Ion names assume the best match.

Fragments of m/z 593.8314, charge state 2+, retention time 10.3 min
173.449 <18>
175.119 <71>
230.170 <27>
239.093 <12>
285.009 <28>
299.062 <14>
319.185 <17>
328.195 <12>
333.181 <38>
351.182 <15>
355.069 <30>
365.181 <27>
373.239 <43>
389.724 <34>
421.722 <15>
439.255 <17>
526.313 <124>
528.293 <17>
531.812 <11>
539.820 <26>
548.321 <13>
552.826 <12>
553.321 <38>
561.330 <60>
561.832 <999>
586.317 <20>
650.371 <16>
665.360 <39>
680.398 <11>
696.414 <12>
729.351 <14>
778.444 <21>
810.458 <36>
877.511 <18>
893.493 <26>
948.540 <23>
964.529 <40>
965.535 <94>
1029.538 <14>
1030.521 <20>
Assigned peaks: 175.119 (y1+ +R), 696.414 (y6+), 810.458 (y7+ +N), 729.351 (b4+), 365.181 (b4++), 421.722 (b5++ +I), 328.195 (y3-NH3+), 528.293 (b3-CH4SO+), 665.360 (b4-CH4SO+), 778.444 (b5-CH4SO+), 877.511 (b6-CH4SO+), 948.540 (b7-CH4SO+), 561.832 (precursor-CH4SO++), 230.170 (intact tag)
First choice: (+229.16)-M(+15.99)NTHIVAR
Assignment confidence: good, 90%
PTMs: a TMT 6/10/11-plex tag on the N-terminus and oxidation on M1
Chemical formula: C47[13C]4H88N15[15N]O14S
Precursor error: -0.7 ppm
Bond coverage: 5 of 7
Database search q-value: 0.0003
Order taken from the database: T3-H4, V6-A7

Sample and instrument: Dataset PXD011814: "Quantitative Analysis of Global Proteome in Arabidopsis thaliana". The sample originates from Arabidopsis thaliana. Sample details: material: seedling. The digesting enzyme was trypsin. Tandem mass spectra were obtained on Q Exactive by means of HCD fragmentation.